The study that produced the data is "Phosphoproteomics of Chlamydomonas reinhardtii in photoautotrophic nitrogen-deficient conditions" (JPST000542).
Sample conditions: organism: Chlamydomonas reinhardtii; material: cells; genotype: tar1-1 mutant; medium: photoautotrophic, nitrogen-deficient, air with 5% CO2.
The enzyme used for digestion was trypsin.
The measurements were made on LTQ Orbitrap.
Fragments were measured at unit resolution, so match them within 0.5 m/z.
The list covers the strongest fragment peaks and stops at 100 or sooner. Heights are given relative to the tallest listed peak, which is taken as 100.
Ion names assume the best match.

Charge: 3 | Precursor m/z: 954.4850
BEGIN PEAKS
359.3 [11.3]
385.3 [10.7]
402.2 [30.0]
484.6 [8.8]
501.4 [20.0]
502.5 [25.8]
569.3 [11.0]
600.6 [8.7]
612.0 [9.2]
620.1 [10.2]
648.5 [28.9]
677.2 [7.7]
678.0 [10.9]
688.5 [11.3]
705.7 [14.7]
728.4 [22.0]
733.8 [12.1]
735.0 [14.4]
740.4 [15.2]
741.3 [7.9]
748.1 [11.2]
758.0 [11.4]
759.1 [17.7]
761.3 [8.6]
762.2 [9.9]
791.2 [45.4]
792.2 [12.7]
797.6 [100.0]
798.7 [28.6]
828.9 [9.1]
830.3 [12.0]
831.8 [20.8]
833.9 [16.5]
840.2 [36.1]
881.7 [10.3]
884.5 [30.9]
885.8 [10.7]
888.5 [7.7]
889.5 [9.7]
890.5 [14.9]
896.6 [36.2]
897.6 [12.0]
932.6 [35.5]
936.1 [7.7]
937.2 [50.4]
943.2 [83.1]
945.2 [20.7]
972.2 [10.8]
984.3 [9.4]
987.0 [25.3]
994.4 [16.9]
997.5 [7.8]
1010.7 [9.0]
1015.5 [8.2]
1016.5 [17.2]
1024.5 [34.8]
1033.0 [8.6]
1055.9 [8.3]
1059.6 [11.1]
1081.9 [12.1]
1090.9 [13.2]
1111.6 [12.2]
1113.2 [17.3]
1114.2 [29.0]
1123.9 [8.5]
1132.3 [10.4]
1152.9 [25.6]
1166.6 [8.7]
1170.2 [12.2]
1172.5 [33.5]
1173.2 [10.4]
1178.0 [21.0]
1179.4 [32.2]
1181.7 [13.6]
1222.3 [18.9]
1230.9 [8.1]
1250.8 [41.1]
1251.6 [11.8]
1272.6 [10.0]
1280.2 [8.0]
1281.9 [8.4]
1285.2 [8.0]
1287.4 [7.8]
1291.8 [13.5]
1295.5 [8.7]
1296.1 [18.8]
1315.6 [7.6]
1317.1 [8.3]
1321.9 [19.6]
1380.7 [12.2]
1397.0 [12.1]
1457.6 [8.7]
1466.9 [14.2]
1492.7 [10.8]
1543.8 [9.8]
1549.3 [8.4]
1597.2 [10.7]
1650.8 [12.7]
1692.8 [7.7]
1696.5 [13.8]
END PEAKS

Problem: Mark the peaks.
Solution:
402.2: y3 +VQR
501.4: y4 +V
740.4: y7 +PAA
797.6: y8 +G
884.5: y9 +S
997.5: y10 +L
1111.6: y12 +GG
648.5: y14++ +PS
677.2: y15++ +G
705.7: y16++ +G
1466.9: y17 +G
733.8: y17++
833.9: y20++ +AAG
890.5: y21++ +L
1113.2: y25++
932.6: b21++
1033.0: b23++ +LS
1230.9: b28++
1280.2: b29++ +V
678.0: b15-H3PO4++
735.0: b17-H3PO4++
984.3: b23-H3PO4++
1132.3: b27-H3PO4++
1024.5: b23-H2O++ or b23-NH3++
1172.5: b27-H2O++ or b27-NH3++
1295.5: b30-H3PO4++ or y14
741.3: y7 isotope
798.7: y8 isotope

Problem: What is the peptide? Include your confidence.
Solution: QGS[+79.9663]GVQPHVLLAAGGGGPSGGLSGPAAVVQR
Reliability: very high

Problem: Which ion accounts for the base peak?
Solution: Ion: y8. m/z: 797.6. Corresponds to the last 8 residues (GPAAVVQR), charge 1+.

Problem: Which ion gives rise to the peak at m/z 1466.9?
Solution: m/z 1466.9 is labelled y17, which refers to the last 17 residues (GGGPSGGLSGPAAVVQR), charge 1+.

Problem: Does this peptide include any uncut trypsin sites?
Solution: Missed sites: 0.

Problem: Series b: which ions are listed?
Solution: b21, b23, b28 and b29.